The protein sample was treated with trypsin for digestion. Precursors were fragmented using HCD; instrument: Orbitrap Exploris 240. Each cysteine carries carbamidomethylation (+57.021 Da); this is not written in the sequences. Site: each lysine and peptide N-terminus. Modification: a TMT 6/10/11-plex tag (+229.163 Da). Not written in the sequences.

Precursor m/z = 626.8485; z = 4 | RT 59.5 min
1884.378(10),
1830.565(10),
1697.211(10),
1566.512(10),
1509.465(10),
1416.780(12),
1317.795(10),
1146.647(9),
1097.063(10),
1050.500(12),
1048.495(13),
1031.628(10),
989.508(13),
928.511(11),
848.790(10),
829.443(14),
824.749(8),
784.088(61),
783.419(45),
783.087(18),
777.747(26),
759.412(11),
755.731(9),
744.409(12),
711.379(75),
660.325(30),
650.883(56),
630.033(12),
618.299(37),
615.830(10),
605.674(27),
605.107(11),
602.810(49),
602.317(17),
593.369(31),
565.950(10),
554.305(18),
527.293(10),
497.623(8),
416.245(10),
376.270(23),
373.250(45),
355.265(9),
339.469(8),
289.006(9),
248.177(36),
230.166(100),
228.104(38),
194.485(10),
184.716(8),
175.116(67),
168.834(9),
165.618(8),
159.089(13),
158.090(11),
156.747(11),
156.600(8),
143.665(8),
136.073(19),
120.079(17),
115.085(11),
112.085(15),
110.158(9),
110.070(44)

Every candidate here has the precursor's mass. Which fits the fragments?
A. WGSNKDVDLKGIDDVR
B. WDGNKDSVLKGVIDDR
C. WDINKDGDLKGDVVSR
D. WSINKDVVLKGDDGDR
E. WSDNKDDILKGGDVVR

It is E, WSDNKDDILKGGDVVR. Counting the matched b and y ions gives 5 for A, 3 for B, 2 for C, 2 for D and 11 for E.

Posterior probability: 99%
Annotation: {"112.085": "imm R-NH3", "158.090": "y1-NH3", "159.089": "imm W", "175.116": "y1", "230.166": "intact tag", "373.250": "y3", "416.245": "b1", "593.369": "y9^2+", "602.317": "y6", "602.810": "b6^2+", "618.299": "b3", "650.883": "y10^2+", "660.325": "b7^2+", "711.379": "b13^3+", "744.409": "b14^3+"}